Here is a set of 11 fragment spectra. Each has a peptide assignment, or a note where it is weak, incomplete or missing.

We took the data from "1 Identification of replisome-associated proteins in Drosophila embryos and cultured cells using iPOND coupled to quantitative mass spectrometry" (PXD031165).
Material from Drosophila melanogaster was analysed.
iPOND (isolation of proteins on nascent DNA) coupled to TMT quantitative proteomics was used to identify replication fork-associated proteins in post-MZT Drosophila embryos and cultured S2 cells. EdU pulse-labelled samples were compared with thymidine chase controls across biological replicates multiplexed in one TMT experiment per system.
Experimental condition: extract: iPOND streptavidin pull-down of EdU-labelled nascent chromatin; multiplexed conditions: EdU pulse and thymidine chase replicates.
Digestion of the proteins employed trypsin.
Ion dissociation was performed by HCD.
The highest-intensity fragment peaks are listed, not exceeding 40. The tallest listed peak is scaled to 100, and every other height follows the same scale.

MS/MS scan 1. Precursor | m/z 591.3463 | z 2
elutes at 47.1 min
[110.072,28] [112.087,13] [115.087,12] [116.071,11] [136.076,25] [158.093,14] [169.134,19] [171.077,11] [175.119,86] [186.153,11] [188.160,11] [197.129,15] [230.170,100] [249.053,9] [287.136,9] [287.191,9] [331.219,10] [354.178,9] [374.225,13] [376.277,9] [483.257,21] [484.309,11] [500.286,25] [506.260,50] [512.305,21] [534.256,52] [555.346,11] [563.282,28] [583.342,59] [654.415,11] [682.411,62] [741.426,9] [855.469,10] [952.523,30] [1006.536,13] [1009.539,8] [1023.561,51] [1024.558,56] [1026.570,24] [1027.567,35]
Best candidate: (tmt)-PNAAVPVER
Match probability: 99%
Runners-up: -
Explained intensity: 46% | Bond coverage: 6 of 8
Marked peaks: 230.170 -> cleaved tag, 175.119 -> y1, 682.411 -> b5, 583.342 -> b4, 500.286 -> y4, 483.257 -> y4-NH3, 512.305 -> b3, 158.093 -> y1-NH3, 112.087 -> imm(R-NH3), 654.415 -> a5, 484.309 -> a3, 555.346 -> a4, 855.469 -> y8, 287.136 -> y2-NH3, 741.426 -> y7

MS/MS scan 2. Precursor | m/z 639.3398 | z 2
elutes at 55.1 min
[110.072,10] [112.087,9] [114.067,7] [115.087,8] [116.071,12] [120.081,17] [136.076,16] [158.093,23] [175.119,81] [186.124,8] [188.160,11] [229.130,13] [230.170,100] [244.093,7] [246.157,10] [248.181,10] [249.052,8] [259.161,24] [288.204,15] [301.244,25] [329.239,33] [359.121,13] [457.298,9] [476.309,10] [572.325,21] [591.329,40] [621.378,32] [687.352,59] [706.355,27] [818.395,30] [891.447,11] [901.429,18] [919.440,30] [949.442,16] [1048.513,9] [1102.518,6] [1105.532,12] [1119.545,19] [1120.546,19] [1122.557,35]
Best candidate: (tmt)-VQDDMTIAR
Match probability: 99%
Runners-up: -
Explained intensity: 67% | Bond coverage: 8 of 8
Marked peaks: 230.170 -> cleaved tag, 175.119 -> y1, 687.352 -> b4, 591.329 -> y5, 329.239 -> b1, 919.440 -> b6, 818.395 -> b5, 706.355 -> y6, 301.244 -> a1, 158.093 -> y1-NH3, 572.325 -> b3, 901.429 -> b6-H2O, 949.442 -> y8, 359.121 -> internal QDD, 229.130 -> y2-NH3, 891.447 -> a6, 246.157 -> y2, 112.087 -> imm(R-NH3), 457.298 -> b2, 244.093 -> internal QD

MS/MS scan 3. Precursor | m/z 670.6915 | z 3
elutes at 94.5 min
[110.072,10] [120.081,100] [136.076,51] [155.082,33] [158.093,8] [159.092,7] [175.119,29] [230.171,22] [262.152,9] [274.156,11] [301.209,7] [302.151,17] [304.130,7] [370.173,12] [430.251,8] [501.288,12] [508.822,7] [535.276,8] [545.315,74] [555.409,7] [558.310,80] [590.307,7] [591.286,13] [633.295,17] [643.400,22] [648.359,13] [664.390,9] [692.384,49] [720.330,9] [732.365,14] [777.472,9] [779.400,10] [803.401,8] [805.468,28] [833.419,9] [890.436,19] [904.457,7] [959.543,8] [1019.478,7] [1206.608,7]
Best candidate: (tmt)-SLDFLPGFALEGFPN(deam)R
Match probability: 95%
Runners-up: -
Explained intensity: 56% | Bond coverage: 9 of 15
Marked peaks: 120.081 -> imm(F), 545.315 -> b3, 692.384 -> b4, 155.082 -> internal PG, 175.119 -> y1, 805.468 -> b5, 230.171 -> cleaved tag, 302.151 -> internal PGF, 591.286 -> y5, 370.173 -> y3-NH3, 833.419 -> y7, 720.330 -> y6, 664.390 -> a4, 777.472 -> a5, 959.543 -> b7, 158.093 -> y1-NH3, 904.457 -> y8

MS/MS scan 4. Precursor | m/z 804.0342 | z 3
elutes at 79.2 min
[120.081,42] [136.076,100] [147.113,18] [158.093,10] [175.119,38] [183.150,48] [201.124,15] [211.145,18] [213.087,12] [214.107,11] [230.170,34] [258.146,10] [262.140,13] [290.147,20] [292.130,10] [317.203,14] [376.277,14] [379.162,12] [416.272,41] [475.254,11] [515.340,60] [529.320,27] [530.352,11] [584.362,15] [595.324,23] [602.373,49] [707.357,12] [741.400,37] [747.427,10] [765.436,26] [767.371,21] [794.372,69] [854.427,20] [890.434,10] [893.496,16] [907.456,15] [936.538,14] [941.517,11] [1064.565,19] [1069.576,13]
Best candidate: (tmt)-MNFGDIEEDAYQGDLGYSR with an M+1 precursor
Match probability: 85%
Runners-up: anything else (15%)
Explained intensity: 39% | Bond coverage: 6 of 18
Marked peaks: 136.076 -> imm(Y), 794.372 -> b5, 120.081 -> imm(F), 175.119 -> y1, 230.170 -> cleaved tag, 595.324 -> y5, 767.371 -> y7, 907.456 -> b6, 475.254 -> b2, 890.434 -> b6-NH3, 158.093 -> y1-NH3

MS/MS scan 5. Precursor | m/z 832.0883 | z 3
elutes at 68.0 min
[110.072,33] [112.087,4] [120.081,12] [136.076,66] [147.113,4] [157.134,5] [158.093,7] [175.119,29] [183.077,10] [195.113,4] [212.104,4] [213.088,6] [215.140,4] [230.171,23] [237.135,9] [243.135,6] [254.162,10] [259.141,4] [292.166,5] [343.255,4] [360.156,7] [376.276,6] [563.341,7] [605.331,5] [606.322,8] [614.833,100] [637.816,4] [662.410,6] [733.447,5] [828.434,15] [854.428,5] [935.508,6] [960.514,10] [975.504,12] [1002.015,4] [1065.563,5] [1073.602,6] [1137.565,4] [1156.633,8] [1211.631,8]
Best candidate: (tmt)-SVFVASDSN(deam)HM(ox)IGELNTALSR
Match probability: 80%
Runners-up: anything else (20%)
Marked peaks: 110.072 -> imm(H), 175.119 -> y1, 230.171 -> cleaved tag, 120.081 -> imm(F), 960.514 -> y9, 1156.633 -> y11-CH4SO, 563.341 -> b3, 158.093 -> y1-NH3, 935.508 -> b7, 1073.602 -> y10, 662.410 -> b4, 733.447 -> b5, 637.816 -> b10²⁺, 112.087 -> imm(R-NH3), 1137.565 -> b9

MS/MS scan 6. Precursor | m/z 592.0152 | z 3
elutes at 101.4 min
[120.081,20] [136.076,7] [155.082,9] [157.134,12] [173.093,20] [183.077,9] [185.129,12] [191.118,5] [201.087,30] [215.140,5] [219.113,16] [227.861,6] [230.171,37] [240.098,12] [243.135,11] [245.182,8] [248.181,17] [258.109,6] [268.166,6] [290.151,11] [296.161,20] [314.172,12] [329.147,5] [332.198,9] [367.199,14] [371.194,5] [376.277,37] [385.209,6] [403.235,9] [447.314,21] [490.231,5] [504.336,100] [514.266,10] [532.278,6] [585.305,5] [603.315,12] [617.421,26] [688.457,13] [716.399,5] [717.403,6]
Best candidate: EALAFAILEQALGAK(tmt)
Match probability: 99%
Runners-up: -
Explained intensity: 89% | Bond coverage: 11 of 14
Marked peaks: 504.336 -> y3, 376.277 -> y1, 230.171 -> cleaved tag, 201.087 -> b2, 617.421 -> y4, 447.314 -> y2, 173.093 -> a2, 120.081 -> imm(F), 296.161 -> b3-H2O, 219.113 -> internal AF, 367.199 -> b4-H2O, 688.457 -> y5, 185.129 -> internal AL, 314.172 -> b3, 603.315 -> b6, 240.098 -> internal EQ-H2O, 157.134 -> internal AL-CO, 243.135 -> internal LE, 290.151 -> internal AFA, 514.266 -> b5-H2O, 332.198 -> internal LAF, 183.077 -> b2-H2O, 403.235 -> internal ALAF, 385.209 -> b4, 258.109 -> internal EQ, 532.278 -> b5, 716.399 -> b7, 585.305 -> b6-H2O, 191.118 -> internal AF-CO, 371.194 -> internal LEQ, 215.140 -> internal LE-CO, 329.147 -> internal EQA

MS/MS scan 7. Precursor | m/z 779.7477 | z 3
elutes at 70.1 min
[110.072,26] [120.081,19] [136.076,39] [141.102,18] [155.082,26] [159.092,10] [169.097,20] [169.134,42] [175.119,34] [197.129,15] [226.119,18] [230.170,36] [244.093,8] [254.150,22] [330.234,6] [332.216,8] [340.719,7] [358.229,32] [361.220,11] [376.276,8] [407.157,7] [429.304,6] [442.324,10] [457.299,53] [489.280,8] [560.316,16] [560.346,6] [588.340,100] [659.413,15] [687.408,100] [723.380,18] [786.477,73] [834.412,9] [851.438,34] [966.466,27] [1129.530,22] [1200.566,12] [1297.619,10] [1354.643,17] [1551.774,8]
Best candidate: (tmt)-QVMVVPVGPAYDQYAQSVR with an M+1 precursor
Match probability: 99%
Runners-up: -
Explained intensity: 90% | Bond coverage: 16 of 18
Marked peaks: 687.408 -> b4, 588.340 -> b3, 786.477 -> b5, 457.299 -> b2, 169.134 -> internal VP-CO, 136.076 -> imm(Y), 230.170 -> cleaved tag, 851.438 -> y7, 175.119 -> y1, 358.229 -> b1, 966.466 -> y8, 155.082 -> internal GP, 254.150 -> internal PVG, 1129.530 -> y9, 169.097 -> internal PA, 723.380 -> y6, 226.119 -> internal GPA, 141.102 -> internal PA-CO, 1354.643 -> y12, 560.316 -> y5, 197.129 -> internal VP, 659.413 -> a4, 1200.566 -> y10, 361.220 -> y3, 1297.619 -> y11, 834.412 -> y7-NH3, 489.280 -> y4, 244.093 -> internal DQ, 407.157 -> internal YDQ, 330.234 -> a1, 429.304 -> a2, 560.346 -> a3

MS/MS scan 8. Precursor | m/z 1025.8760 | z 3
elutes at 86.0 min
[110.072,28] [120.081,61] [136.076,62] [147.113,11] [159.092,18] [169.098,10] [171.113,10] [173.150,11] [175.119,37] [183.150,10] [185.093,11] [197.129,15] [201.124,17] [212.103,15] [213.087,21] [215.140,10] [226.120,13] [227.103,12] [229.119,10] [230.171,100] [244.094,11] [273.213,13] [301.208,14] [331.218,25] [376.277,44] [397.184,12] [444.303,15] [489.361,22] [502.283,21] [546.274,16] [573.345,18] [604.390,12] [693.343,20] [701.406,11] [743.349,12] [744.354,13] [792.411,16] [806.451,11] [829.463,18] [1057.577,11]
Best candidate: (tmt)-TIEQQLDQQLDRLDNLDSDDLK(tmt) with an M+2 precursor
Match probability: 90%
Runners-up: -
Explained intensity: 35% | Bond coverage: 10 of 21
Marked peaks: 230.171 -> cleaved tag, 376.277 -> y1, 331.218 -> b1, 489.361 -> y2, 573.345 -> b3, 829.463 -> b5, 444.303 -> b2, 604.390 -> y3, 1057.577 -> b7, 701.406 -> b4, 806.451 -> y5

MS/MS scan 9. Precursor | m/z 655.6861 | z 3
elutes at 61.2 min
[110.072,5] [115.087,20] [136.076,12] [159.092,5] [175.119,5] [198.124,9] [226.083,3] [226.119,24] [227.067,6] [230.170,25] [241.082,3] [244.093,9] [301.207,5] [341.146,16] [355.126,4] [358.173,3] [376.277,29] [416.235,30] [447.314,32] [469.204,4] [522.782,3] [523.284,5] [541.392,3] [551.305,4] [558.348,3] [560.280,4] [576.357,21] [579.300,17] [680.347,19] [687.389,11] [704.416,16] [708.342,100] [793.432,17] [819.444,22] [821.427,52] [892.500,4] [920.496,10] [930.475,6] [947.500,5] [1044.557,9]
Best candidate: (tmt)-ADYELVPQDQEAK(tmt) with an M+1 precursor
Match probability: 99%
Runners-up: -
Explained intensity: 89% | Bond coverage: 12 of 12
Marked peaks: 708.342 -> b4, 821.427 -> b5, 447.314 -> y2, 416.235 -> b2, 376.277 -> y1, 230.170 -> cleaved tag, 226.119 -> internal PQ, 819.444 -> y5, 576.357 -> y3, 680.347 -> a4, 793.432 -> a5, 579.300 -> b3, 704.416 -> y4, 341.146 -> internal PQD, 136.076 -> imm(Y), 687.389 -> y4-NH3, 920.496 -> b6, 198.124 -> internal PQ-CO, 1044.557 -> y7, 244.093 -> internal QD, 930.475 -> y6-NH3, 523.284 -> y7²⁺ iso1, 301.207 -> b1, 947.500 -> y6, 551.305 -> a3, 469.204 -> internal PQDQ, 892.500 -> a6, 558.348 -> y3-H2O, 522.782 -> y7²⁺

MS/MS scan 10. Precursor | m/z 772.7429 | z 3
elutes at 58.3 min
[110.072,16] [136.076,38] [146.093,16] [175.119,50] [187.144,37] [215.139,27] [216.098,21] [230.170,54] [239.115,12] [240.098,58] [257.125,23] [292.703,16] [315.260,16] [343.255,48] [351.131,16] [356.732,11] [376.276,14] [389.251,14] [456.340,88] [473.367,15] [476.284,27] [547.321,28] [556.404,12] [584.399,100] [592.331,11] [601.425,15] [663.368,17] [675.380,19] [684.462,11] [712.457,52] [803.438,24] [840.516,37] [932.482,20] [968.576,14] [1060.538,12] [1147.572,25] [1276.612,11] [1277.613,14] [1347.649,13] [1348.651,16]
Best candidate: (tmt)-LLQQQQAESQEQQASTLR with an M+1 precursor
Match probability: 99%
Runners-up: -
Explained intensity: 76% | Bond coverage: 16 of 17
Marked peaks: 584.399 -> b3, 456.340 -> b2, 230.170 -> cleaved tag, 712.457 -> b4, 175.119 -> y1, 343.255 -> b1, 187.144 -> internal TL-CO, 840.516 -> b5, 547.321 -> y5, 215.139 -> internal TL, 476.284 -> y4, 1147.572 -> y10, 803.438 -> y7, 257.125 -> internal QQ, 216.098 -> internal SQ, 932.482 -> y8, 675.380 -> y6, 1348.651 -> y12 iso1, 315.260 -> a1, 1277.613 -> y11 iso1, 968.576 -> b6, 389.251 -> y3, 1347.649 -> y12, 1060.538 -> y9, 556.404 -> a3, 1276.612 -> y11, 684.462 -> a4

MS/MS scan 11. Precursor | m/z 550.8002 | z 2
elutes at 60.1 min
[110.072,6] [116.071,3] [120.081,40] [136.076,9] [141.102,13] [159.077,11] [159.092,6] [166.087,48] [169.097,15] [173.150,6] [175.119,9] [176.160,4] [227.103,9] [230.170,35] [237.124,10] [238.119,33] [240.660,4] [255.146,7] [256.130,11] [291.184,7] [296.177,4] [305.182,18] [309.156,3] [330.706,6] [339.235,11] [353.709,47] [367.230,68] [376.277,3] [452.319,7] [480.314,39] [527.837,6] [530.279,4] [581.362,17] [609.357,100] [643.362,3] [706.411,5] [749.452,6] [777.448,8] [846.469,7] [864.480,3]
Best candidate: (tmt)-HLEPASAF
Match probability: 99%
Runners-up: -
Explained intensity: 84% | Bond coverage: 7 of 7
Marked peaks: 609.357 -> b3, 367.230 -> b1, 166.087 -> y1, 353.709 -> b4²⁺, 120.081 -> imm(F), 480.314 -> b2, 230.170 -> cleaved tag, 238.119 -> internal PAS-H2O, 581.362 -> a3, 169.097 -> internal PA, 141.102 -> internal PA-CO, 256.130 -> internal PAS, 339.235 -> a1, 159.077 -> internal AS, 237.124 -> y2, 227.103 -> internal EP, 777.448 -> b5, 846.469 -> b6-H2O, 452.319 -> a2, 749.452 -> a5, 110.072 -> imm(H), 706.411 -> b4, 864.480 -> b6